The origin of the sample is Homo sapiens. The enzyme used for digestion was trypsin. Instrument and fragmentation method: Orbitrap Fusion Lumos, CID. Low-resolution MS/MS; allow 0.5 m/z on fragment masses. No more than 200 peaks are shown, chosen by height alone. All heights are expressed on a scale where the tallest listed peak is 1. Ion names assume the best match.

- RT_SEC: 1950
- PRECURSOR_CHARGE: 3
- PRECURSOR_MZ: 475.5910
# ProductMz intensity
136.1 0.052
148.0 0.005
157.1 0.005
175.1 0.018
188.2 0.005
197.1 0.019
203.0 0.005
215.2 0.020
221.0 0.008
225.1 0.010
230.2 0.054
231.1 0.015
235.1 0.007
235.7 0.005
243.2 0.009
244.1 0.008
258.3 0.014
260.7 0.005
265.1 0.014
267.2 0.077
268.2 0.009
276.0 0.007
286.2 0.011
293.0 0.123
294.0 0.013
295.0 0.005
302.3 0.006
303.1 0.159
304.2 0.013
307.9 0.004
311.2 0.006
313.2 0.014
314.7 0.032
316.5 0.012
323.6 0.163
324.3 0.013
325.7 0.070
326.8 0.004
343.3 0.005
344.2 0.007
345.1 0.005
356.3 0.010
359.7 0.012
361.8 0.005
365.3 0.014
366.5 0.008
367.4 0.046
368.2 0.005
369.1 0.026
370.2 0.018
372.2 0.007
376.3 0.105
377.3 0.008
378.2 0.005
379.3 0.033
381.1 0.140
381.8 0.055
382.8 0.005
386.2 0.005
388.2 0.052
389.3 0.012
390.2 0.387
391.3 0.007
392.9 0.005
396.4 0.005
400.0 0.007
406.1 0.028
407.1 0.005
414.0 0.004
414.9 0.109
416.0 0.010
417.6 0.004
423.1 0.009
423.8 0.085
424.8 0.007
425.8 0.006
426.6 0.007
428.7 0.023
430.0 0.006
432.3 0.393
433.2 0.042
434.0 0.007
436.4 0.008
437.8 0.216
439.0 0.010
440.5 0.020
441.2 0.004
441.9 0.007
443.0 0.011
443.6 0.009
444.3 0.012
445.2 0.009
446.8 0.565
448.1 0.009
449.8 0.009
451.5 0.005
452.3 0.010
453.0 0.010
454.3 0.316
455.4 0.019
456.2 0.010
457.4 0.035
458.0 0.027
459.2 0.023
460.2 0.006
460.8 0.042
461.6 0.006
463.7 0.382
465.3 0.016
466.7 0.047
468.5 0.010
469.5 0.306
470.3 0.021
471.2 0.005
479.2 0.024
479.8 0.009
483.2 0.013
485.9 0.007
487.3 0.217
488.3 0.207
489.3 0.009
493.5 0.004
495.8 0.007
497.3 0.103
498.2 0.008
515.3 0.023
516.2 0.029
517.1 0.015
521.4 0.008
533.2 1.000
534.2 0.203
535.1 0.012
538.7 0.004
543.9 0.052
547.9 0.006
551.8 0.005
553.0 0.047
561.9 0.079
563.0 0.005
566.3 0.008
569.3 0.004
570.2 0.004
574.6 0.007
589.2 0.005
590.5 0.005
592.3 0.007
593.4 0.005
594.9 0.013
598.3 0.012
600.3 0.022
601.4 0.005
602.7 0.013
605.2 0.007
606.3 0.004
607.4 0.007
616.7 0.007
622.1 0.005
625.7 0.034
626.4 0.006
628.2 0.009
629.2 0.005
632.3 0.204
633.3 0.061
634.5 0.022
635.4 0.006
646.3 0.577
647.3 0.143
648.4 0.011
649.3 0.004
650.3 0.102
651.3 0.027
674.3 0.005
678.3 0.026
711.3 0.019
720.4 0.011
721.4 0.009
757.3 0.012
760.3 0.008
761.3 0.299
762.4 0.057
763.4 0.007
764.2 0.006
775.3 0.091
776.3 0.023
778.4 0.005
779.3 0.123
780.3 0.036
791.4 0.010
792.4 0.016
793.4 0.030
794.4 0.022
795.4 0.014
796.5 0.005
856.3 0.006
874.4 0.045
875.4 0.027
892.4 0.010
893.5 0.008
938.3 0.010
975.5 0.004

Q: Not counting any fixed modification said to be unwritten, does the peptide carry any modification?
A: Yes, namely a TMT 6/10/11-plex tag on K2.

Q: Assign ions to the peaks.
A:
Y immonium	136.1
y(4)++	267.2
y(2)+	303.1
y(5)++	323.6
b(3)++	325.7
b(4)-H2O++	381.1
y(6)++	388.2
b(4)++	390.2
y(3)+	432.3
y(3)+ isotope	433.2
b(5)-H2O++	437.8
b(5)++	446.8
b(2)+	487.3
b(6)++	497.3
y(4)+	533.2
y(4)+ isotope	534.2
b(7)++	561.9
b(8)++	625.7
b(3)-H2O+	632.3
y(5)+	646.3
y(5)+ isotope	647.3
b(3)+	650.3
b(3)+ isotope	651.3
b(4)-H2O+	761.3
y(6)+	775.3
y(6)+ isotope	776.3
b(4)+	779.3
b(4)+ isotope	780.3
b(5)-H2O+	874.4

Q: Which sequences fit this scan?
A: {"EK(tmt)YEITEQR": "99%"}

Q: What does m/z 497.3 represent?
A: The m/z 497.3 peak is b(6)++, meaning the first 6 residues (EKYEIT), charge 2+.

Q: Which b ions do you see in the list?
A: b2, b3, b4, b5, b6, b7 and b8.

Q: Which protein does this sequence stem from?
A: Large ribosomal subunit protein eL6 (RPL6, Q02878), residues 238 to 246.